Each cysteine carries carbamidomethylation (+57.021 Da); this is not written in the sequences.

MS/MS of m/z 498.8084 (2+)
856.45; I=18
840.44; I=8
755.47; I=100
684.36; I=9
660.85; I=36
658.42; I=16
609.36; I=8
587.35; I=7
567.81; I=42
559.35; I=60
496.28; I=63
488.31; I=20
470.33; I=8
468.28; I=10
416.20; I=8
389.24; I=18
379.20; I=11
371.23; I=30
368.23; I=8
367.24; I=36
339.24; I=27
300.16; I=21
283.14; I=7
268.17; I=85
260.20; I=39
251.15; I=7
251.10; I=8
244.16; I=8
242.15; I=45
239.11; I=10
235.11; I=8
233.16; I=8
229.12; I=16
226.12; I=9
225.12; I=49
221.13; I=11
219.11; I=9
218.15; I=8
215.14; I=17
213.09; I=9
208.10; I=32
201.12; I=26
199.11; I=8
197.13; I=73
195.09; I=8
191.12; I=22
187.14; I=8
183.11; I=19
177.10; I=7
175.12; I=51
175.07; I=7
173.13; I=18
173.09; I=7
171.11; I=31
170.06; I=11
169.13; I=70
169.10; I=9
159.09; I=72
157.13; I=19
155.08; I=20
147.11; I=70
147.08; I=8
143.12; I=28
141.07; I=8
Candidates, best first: {"LQPVAVELK": 0.99}
Monoisotopic mass: 995.6015 Da; Error: +0.7 ppm; Explained intensity: 42%; Bond coverage: 7 of 8; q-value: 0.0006; Cleavage: one end was not made by the enzyme
Peaks accounted for: y1 (147.11), y2 (260.20), y3 (389.24), y4 (488.31), y5 (559.35), y6 (658.42), y7 (755.47), b2 (242.15), y3-18 (371.23), b2-17 (225.12), int. PVA (268.17), int. AVE (300.16), int. PVAV (367.24), int. PVAVE (496.28)

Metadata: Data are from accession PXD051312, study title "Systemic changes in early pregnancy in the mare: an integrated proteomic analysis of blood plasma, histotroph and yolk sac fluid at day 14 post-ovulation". The sample analysed here came from Equus caballus. Proteolysis was carried out with trypsin. Fragmentation mode: HCD.